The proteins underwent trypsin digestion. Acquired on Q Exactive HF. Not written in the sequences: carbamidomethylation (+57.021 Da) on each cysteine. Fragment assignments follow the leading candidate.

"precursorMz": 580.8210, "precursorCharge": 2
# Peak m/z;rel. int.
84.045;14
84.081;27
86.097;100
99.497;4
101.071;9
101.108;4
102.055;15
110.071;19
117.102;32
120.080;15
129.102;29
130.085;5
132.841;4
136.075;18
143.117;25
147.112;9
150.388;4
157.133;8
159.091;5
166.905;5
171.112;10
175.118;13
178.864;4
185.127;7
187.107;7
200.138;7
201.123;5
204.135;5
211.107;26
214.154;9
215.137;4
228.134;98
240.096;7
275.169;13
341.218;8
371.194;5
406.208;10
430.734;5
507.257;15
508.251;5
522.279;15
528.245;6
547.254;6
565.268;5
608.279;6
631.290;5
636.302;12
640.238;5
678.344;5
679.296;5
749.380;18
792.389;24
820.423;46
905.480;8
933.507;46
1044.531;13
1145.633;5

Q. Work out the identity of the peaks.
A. E-18 immonium at 84.05; K-17 immonium at 84.08; L/I immonium at 86.10; Q immonium at 101.07; K immonium at 101.11; E immonium at 102.06; y1-18 at 129.10; y1-17 at 130.09; y1 at 147.11; internal IA-28 at 157.13; internal IA at 185.13; y2-17 at 187.11; a2 at 200.14; y2 at 204.14; b2-17 at 211.11; b2 at 228.13; y3 at 275.17; b3 at 341.22; y4 at 406.21; y5 at 507.26; y10-18^2+ at 522.28; y6 at 636.30; y7 at 749.38; y8 at 820.42; y9 at 933.51; y10-17 at 1044.53

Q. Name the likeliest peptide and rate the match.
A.
  VQIALETMAGK (confident, 99%)